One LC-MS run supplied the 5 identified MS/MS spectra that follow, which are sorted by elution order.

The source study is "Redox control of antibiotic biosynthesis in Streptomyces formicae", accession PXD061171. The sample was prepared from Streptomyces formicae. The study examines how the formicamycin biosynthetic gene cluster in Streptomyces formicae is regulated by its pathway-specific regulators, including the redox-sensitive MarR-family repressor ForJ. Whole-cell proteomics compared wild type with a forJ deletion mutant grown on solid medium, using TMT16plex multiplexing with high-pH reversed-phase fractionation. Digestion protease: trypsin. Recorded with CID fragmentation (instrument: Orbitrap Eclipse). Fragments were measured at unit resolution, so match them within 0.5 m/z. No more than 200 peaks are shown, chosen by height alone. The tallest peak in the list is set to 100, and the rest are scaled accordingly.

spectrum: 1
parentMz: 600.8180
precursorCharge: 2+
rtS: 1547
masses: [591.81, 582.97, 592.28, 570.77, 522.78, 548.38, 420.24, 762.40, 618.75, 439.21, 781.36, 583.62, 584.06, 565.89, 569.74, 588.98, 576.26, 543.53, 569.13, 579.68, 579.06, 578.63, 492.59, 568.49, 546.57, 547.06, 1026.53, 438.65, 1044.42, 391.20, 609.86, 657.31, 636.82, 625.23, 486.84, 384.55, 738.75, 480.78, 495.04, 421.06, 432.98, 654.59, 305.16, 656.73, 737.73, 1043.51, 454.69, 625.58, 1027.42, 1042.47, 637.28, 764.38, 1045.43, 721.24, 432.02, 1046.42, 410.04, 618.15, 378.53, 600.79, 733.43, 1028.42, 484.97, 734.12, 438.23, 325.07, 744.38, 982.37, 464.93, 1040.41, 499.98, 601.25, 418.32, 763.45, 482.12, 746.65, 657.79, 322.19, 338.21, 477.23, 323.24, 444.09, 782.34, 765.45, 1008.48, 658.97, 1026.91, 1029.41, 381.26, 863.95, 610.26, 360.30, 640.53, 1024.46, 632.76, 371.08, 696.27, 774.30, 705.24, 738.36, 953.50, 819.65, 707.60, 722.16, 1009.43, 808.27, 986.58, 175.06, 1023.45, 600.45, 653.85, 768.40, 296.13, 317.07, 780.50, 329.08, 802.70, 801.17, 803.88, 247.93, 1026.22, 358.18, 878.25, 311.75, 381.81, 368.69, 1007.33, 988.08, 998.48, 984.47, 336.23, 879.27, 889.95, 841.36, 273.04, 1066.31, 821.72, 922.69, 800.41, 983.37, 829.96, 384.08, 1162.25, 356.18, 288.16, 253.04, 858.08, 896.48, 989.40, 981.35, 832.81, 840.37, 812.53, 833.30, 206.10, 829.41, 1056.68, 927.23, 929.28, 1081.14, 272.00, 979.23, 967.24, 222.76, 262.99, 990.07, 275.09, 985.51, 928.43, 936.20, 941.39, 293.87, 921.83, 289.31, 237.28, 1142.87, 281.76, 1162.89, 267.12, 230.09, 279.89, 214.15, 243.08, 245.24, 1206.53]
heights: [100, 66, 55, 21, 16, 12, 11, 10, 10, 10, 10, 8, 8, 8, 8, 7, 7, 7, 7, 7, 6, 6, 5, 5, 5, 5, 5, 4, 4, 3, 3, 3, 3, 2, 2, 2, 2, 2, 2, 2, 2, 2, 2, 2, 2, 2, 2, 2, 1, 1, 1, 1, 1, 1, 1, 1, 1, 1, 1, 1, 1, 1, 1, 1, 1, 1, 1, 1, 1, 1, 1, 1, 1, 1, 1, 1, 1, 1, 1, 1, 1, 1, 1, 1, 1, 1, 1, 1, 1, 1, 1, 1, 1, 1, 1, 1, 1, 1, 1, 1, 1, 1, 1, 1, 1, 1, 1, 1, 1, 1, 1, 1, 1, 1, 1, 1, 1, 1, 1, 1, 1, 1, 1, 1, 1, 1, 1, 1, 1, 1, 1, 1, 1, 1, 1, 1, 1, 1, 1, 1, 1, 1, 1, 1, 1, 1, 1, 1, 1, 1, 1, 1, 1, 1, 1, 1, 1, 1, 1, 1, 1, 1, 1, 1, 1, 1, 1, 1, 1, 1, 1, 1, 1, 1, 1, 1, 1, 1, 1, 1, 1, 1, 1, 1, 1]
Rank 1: [TMTpro]-DRGETYR (prob. 99%)
Ions assigned: 391.20 y6++, 420.24 b1, 421.06 b1 M+1, 439.21 y3, 548.38 a2, 576.26 b2, 591.81 p-H2O++, 625.23 y5, 762.40 b4, 763.45 b4 M+1, 781.36 y6, 782.34 y6 M+1, 1026.53 b6

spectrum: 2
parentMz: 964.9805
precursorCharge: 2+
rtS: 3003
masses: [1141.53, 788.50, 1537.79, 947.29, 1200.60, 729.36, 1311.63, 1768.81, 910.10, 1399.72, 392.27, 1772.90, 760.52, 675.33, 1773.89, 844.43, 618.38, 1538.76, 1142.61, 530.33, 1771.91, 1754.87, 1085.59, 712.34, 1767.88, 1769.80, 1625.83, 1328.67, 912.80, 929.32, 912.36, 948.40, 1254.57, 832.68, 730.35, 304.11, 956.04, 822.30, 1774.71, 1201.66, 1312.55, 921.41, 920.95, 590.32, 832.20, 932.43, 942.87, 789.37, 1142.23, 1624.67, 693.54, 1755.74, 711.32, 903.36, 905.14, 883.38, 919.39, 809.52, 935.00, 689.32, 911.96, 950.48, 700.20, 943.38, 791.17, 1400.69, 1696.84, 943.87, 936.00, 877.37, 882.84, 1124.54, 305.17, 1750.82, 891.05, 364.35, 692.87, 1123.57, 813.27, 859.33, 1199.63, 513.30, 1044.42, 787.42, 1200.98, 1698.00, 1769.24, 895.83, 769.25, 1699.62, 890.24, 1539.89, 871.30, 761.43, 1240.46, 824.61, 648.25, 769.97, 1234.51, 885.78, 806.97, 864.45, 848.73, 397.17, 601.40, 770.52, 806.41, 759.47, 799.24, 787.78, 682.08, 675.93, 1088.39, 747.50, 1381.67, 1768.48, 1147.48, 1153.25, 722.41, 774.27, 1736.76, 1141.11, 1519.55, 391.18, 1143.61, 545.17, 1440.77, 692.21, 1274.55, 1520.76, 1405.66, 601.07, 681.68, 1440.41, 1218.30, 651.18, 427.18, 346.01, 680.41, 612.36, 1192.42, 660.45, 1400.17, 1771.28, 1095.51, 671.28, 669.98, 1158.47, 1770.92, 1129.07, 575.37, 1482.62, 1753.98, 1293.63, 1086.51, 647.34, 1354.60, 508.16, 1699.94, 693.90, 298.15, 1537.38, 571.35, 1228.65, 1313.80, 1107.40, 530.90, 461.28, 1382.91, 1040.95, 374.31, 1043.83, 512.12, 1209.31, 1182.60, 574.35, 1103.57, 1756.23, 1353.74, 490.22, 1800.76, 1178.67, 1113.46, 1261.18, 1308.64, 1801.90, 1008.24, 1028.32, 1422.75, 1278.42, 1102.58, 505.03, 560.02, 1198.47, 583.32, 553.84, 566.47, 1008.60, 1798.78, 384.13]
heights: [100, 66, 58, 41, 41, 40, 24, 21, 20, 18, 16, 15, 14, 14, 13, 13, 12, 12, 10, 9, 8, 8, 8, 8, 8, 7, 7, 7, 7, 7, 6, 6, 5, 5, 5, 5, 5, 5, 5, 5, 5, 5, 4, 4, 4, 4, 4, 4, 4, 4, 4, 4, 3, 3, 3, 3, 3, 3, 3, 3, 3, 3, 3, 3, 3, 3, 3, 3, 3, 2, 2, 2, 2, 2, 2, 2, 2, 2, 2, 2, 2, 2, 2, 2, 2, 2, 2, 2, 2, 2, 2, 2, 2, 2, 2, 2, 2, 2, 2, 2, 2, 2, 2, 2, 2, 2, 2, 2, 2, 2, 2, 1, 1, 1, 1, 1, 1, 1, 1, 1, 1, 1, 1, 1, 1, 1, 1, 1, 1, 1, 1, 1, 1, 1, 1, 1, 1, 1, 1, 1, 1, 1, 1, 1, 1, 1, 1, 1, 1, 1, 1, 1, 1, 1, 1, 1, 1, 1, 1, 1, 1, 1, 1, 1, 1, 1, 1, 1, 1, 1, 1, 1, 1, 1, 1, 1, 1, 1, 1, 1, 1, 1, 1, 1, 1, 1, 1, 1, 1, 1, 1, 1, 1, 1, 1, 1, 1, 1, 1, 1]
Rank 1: [TMTpro]-SPEGIPAEDQAPEER (prob. 99%)
Ions assigned: 304.11 y2, 364.35 a1, 392.27 b1, 513.30 y4-NH3, 530.33 y4, 590.32 a3, 618.38 b3, 675.33 b4, 711.32 y6-H2O, 712.34 y6-NH3, 729.36 y6, 730.35 y6 M+1, 760.52 a5, 788.50 b5, 789.37 b5 M+1, 844.43 y7, 956.04 p-H2O++, 1044.42 y9, 1085.59 b8, 1086.51 b8 M+1, 1123.57 y10-H2O, 1124.54 y10-NH3, 1141.53 y10, 1200.60 b9, 1254.57 y11, 1311.63 y12, 1312.55 y12 M+1, 1328.67 b10, 1399.72 b11, 1537.79 y14, 1538.76 y14 M+1, 1625.83 b13, 1754.87 b14, 1755.74 b14 M+1

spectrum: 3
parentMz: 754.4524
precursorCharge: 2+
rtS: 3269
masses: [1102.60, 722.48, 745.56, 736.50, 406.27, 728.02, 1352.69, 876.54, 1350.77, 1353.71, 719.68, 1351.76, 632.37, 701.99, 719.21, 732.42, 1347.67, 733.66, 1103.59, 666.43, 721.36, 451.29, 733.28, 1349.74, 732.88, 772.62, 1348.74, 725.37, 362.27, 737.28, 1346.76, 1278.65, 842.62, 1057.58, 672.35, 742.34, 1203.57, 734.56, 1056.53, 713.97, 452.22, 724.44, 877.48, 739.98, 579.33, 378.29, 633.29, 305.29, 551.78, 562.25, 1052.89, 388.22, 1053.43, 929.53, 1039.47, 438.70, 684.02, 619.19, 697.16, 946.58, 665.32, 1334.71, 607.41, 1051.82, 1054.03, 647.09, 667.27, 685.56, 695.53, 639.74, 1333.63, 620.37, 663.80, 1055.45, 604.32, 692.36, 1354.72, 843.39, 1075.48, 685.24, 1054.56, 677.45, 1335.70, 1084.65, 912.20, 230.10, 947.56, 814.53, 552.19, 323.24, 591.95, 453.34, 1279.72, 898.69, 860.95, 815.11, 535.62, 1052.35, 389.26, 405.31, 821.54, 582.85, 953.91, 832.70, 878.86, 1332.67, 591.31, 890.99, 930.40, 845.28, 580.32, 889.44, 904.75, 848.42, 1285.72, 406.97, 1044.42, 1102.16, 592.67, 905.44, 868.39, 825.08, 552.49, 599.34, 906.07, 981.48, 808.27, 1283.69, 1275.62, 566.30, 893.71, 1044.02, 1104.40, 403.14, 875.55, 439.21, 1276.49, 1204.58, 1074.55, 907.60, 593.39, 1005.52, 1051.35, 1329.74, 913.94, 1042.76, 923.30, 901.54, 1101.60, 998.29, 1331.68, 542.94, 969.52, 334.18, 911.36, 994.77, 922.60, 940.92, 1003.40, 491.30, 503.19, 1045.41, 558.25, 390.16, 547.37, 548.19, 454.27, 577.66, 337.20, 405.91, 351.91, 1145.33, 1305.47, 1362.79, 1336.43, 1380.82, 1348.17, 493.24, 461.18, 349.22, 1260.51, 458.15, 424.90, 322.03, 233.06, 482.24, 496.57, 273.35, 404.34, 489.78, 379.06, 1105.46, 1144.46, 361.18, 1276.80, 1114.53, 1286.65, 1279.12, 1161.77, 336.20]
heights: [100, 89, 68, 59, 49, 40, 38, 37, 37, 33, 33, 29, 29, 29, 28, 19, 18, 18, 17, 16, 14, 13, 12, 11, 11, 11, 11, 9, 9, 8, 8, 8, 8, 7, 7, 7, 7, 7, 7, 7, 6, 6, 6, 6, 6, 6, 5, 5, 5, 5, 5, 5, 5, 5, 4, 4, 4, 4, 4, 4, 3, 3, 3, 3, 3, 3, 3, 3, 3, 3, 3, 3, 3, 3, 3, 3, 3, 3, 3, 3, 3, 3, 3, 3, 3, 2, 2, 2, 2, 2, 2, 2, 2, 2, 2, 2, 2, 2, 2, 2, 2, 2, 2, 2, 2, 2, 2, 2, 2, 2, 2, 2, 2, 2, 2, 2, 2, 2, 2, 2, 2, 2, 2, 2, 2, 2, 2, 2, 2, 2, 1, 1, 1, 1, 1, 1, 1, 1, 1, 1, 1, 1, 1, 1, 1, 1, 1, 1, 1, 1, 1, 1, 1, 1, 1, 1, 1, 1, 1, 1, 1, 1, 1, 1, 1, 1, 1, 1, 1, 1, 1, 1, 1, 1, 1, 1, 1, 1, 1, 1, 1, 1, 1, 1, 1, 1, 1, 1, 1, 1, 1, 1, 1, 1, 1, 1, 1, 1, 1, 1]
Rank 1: [TMTpro]-TPEPLSQK[TMTpro] (prob. 95%)
Ions assigned: 378.29 a1, 406.27 b1, 451.29 y1, 551.78 y7++, 579.33 y2, 580.32 y2 M+1, 604.32 a3, 632.37 b3, 633.29 b3 M+1, 666.43 y3, 667.27 y3 M+1, 745.56 p-H2O++, 814.53 a5, 842.62 b5, 876.54 y5, 877.48 y5 M+1, 929.53 b6, 930.40 b6 M+1, 1057.58 b7, 1084.65 y7-H2O, 1102.60 y7, 1103.59 y7 M+1

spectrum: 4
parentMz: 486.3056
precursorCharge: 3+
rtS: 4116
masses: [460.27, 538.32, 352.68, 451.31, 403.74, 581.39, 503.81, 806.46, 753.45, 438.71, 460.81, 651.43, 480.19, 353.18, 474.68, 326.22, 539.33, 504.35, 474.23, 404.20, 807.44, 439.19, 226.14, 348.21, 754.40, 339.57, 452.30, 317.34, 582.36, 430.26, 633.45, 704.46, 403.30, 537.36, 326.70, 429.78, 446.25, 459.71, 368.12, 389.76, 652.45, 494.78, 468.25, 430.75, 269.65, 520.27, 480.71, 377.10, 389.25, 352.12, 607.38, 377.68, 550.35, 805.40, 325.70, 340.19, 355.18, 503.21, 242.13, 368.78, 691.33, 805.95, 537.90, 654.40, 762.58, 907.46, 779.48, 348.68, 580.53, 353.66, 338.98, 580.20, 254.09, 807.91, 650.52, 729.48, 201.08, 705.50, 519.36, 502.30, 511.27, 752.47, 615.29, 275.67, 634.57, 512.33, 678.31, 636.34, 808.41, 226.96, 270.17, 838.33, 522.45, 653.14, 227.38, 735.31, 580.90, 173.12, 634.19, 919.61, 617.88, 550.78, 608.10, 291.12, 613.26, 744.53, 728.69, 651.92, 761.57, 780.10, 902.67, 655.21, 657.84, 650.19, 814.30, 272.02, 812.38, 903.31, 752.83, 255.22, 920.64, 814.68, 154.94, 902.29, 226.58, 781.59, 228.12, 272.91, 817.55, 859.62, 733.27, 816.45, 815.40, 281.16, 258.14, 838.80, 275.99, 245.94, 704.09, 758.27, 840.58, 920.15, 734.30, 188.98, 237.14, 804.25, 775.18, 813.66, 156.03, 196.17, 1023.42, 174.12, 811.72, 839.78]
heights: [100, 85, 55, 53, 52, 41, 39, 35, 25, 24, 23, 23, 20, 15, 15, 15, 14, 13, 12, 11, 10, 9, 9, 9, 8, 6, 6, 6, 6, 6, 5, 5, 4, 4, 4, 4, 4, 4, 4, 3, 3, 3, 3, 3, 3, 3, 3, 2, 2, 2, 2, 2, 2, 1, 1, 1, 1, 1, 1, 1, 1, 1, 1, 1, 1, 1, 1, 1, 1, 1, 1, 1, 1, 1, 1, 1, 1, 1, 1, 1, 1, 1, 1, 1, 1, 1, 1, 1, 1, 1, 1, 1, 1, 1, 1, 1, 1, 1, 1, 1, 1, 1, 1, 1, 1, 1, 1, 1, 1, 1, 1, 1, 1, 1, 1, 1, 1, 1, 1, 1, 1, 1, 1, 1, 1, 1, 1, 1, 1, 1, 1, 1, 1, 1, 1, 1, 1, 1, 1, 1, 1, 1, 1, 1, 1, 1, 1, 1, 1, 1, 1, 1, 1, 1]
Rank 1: [TMTpro]-LYPQLSK[TMTpro] (prob. 99%)
Ions assigned: 226.14 y1++, 269.65 y2++, 326.22 y3++, 403.74 b4++, 429.78 y5-H2O++, 438.71 y5++, 451.31 y1, 452.30 y1 M+1, 460.27 b5++, 480.19 p-H2O+++, 494.78 b6-H2O++, 503.81 b6++, 538.32 y2, 539.33 y2 M+1, 581.39 b2, 582.36 b2 M+1, 633.45 y3-H2O, 651.43 y3, 806.46 b4, 807.44 b4 M+1

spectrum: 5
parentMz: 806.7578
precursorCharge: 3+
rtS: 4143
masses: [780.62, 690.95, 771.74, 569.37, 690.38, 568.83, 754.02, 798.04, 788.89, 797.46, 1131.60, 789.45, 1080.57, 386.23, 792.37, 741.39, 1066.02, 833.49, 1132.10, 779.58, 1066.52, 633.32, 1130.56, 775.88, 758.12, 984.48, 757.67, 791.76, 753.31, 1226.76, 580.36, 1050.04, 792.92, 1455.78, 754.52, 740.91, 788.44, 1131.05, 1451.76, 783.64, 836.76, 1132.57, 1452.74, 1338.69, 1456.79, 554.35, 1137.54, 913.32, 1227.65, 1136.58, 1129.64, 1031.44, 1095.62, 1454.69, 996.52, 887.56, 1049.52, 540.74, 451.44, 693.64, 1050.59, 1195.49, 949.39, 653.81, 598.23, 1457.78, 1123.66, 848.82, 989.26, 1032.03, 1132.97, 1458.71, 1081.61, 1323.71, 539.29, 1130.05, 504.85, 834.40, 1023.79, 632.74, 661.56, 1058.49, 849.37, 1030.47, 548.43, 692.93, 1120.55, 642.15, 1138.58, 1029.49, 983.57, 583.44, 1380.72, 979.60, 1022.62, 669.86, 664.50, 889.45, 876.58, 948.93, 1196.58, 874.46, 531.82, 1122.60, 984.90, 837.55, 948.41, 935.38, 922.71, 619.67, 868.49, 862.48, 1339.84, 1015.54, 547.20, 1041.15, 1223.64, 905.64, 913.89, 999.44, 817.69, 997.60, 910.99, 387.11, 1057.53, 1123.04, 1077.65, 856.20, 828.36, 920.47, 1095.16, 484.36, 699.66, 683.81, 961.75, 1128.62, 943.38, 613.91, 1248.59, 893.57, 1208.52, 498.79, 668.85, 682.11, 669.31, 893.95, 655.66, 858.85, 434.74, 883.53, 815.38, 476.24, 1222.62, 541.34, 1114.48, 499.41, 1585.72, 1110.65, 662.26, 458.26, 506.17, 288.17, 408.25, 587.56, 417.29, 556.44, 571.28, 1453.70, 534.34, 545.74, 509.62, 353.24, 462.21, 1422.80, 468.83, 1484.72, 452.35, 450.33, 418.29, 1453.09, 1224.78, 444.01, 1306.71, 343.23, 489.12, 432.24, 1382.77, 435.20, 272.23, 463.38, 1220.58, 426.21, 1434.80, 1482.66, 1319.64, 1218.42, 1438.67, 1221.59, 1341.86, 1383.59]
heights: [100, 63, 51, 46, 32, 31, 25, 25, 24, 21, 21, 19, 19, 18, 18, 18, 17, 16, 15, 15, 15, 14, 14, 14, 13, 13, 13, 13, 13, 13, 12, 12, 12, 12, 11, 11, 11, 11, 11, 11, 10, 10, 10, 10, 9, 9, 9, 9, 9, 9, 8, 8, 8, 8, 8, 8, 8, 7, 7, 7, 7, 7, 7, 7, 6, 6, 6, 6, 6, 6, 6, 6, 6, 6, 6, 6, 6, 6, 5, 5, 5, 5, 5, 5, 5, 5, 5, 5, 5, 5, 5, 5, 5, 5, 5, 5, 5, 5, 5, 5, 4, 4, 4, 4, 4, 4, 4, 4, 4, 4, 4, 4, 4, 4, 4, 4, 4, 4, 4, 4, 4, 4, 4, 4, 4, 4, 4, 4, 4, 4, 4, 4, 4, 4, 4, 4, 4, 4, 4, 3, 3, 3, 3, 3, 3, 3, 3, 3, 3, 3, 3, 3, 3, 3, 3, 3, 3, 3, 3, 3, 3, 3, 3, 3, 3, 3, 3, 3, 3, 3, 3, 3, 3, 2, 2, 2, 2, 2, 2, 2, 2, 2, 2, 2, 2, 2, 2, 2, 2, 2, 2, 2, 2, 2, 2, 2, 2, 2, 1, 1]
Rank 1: [TMTpro]-GTAVSLYVQDPDHNTVELR (prob. 90%)
Ions assigned: 288.17 y2, 534.34 b3, 633.32 b4, 775.88 b12++, 833.49 b6, 834.40 b6 M+1, 868.49 y7, 983.57 y8, 996.52 b7, 997.60 b7 M+1, 1066.02 b17++, 1080.57 y9, 1081.61 y9 M+1, 1095.62 b8, 1195.49 y10, 1196.58 y10 M+1, 1223.64 b9, 1224.78 b9 M+1, 1323.71 y11, 1338.69 b10, 1339.84 b10 M+1, 1422.80 y12, 1585.72 y13